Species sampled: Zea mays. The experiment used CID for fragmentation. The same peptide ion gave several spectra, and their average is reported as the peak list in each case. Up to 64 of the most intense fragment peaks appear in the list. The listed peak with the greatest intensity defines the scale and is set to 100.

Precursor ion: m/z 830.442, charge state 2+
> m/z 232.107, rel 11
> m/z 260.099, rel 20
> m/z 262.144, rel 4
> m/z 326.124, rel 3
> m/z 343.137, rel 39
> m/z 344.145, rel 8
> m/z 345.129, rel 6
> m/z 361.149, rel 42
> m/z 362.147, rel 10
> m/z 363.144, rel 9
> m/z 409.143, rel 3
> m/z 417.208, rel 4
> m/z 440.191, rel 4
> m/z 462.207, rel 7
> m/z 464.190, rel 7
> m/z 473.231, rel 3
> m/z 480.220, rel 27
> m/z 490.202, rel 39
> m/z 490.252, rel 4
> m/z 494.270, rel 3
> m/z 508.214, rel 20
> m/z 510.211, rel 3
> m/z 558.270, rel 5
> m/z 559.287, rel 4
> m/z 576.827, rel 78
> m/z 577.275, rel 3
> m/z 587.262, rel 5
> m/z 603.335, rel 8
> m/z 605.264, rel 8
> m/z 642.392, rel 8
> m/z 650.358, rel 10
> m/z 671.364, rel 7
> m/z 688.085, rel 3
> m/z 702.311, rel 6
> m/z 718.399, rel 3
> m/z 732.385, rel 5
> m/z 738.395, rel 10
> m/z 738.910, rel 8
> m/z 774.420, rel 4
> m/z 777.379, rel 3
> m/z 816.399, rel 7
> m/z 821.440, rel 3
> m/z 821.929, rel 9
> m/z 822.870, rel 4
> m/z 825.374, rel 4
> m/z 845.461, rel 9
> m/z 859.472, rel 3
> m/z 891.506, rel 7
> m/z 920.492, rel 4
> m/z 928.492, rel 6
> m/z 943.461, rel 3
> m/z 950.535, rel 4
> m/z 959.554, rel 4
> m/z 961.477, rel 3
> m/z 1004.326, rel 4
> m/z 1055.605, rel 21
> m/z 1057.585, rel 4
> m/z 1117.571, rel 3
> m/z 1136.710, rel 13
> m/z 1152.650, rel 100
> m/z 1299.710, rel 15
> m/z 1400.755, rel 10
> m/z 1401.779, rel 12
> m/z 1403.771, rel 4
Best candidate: C(+57.02)VTFPPIIELLDSR (99%)
Modified residues: carbamidomethylation on C1
Elemental formula: C75H122N18O22S
Theoretical neutral mass: 1658.8702 Da
Backbone bonds with an ion: 10 of 13
Order taken from the database: C1-V2, L11-D12, S13-R14
Labelled peaks: 232.107 a2, 260.099 b2, 262.144 y2, 343.137 b3-H2O, 344.145 b3-H2O 13C, 361.149 b3, 362.147 b3 13C, 473.231 y4-NH3, 480.220 a4, 490.202 b4-H2O, 490.252 y4, 508.214 b4, 576.827 y10++, 577.275 a5, 587.262 b5-H2O, 603.335 y5, 605.264 b5, 650.358 y11++, 702.311 b6, 732.385 y6, 821.929 prec-NH3++, 845.461 y7, 928.492 b8, 1055.605 y9, 1152.650 y10, 1299.710 y11, 1400.755 y12, 1401.779 y12 13C